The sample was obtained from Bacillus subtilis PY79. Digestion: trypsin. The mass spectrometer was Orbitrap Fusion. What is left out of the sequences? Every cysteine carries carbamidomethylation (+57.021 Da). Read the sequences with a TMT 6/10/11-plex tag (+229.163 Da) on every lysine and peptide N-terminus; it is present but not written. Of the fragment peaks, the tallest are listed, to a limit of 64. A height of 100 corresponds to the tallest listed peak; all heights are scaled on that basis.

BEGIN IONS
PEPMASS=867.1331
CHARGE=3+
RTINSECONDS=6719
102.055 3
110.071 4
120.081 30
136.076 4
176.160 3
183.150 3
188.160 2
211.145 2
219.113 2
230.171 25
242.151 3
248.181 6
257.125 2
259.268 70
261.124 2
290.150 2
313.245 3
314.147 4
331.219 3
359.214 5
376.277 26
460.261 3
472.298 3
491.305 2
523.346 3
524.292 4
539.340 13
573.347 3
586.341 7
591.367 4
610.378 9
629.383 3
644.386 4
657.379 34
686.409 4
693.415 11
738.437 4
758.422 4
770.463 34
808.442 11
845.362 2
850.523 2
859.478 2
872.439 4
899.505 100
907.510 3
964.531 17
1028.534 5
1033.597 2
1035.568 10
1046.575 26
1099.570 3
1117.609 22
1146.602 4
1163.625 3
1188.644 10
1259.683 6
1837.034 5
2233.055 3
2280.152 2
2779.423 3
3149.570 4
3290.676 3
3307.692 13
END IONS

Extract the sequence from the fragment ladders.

For precursor m/z 867.1331 and charge 3+: neutral mass 2598.377 Da.

y series, C-terminal end first, starting from the mass of water plus a proton (19.018):
y1 376.277: +357.259 = K(+229.16)
y2 539.340: +163.063 = Y
y3 610.378: +71.038 = A
y5 872.439: +262.061 = perhaps D + M(+15.99), or M + M (order unknown)
y(n) 1028.534: +156.095 = perhaps R, or G + V (order unknown)
y(n) 1099.570: +71.036 = A
Difference between MH+ and the last y ion: 1499.81 = a stretch of undetermined residues

The b ions, taken from the N-terminus, build up from a proton (1.007):
b1 359.214: +358.207 = E with the terminal +229.16
b2 472.298: +113.084 = L/I
b3 586.341: +114.043 = N
b4 657.379: +71.038 = A
b5 770.463: +113.084 = L/I
b6 899.505: +129.042 = E
b7 1046.575: +147.070 = F
b8 1117.609: +71.034 = A
b9 1188.644: +71.035 = A
b10 1259.683: +71.039 = A

Given the precursor mass, the b ion at 1259.683 and the y ion at 1099.570 break bonds that are 241.14 apart: perhaps L/I + Q (order unknown)

Result: ELNALEFAAA[241.14]A[156.095][262.061]AYK, incomplete where a mass is shown. Leu and Ile weigh the same, so both are written L.

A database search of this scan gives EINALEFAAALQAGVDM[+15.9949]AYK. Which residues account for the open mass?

241.14 Da is LQ, whose residues add up to 241.143.
156.095 Da is GV, whose residues add up to 156.090.
262.061 Da is DM[+15.9949], whose residues add up to 262.062.
Peptide mass: 2598.377 Da (calculated).

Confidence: 0.99
Annotation:
- 376.277: y1
- 539.340: y2
- 610.378: y3
- 872.439: y5
- 1028.534: y7
- 1099.570: y8
- 359.214: b1
- 472.298: b2
- 586.341: b3
- 657.379: b4
- 770.463: b5
- 899.505: b6
- 1046.575: b7
- 1117.609: b8
- 1188.644: b9
- 1259.683: b10
- 693.415: y4-64
- 808.442: y5-64
- 907.510: y6-64
- 964.531: y7-64
- 1035.568: y8-64
- 1163.625: y9-64
- 331.219: a1
- 629.383: a4
- 219.113: int FA
- 242.151: int LQ
- 257.125: int QAG
- 290.150: int FAA
- 102.055: immonium E
- 120.081: immonium F
- 136.076: immonium Y
- 230.171: whole tag